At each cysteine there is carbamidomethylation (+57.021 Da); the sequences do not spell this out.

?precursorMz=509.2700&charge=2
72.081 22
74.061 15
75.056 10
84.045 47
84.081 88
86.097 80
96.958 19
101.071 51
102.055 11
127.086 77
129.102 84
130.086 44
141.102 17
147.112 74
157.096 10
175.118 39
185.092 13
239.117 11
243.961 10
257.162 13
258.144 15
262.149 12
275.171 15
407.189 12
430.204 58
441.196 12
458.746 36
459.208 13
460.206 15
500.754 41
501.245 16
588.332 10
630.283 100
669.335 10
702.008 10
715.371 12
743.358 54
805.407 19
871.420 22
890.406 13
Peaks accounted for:
74.061	immonium T
84.045	immonium E-H2O
84.081	immonium K-NH3
86.097	immonium L/I
101.071	immonium Q
102.055	immonium E
129.102	y1-H2O
130.086	y1-NH3
147.112	y1
257.162	y2-H2O
258.144	y2-NH3
275.171	y2
430.204	b4
500.754	p-NH3++
501.245	b5
588.332	y5
630.283	b6
715.371	a7
743.358	b7
871.420	b8
First choice: RTGN[Deamidated]AEIQK
Estimated probability: 98%
Competing matches: -
Molecular formula: C41H72N14O16 | Monoisotopic mass: 1016.5251 Da | Cleavages seen: 5 of 8 | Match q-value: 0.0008 | Protein: Plakophilin-1 (PKP1, Q13835) | Species: Homo sapiens | Neutral mass: 1016.525 Da

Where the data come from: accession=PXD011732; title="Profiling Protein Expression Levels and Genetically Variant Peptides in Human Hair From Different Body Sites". The material is from Homo sapiens. Hair shafts from four body sites of subjects were analysed by label-free shotgun proteomics to test whether protein profiles and genetically variant peptides depend on anatomic site. The aim is forensic identification of individuals and of the site of origin of hair. Hair shafts were rinsed and heated overnight in sodium dodecanoate buffer with dithioerythritol, alkylated with iodoacetamide, and detergent was removed by ethyl acetate extraction; trypsin digestion; nanoLC-MS/MS on a Q Exactive Orbitrap. For digestion, trypsin was used. Precursors were fragmented using HCD; instrument: Q Exactive.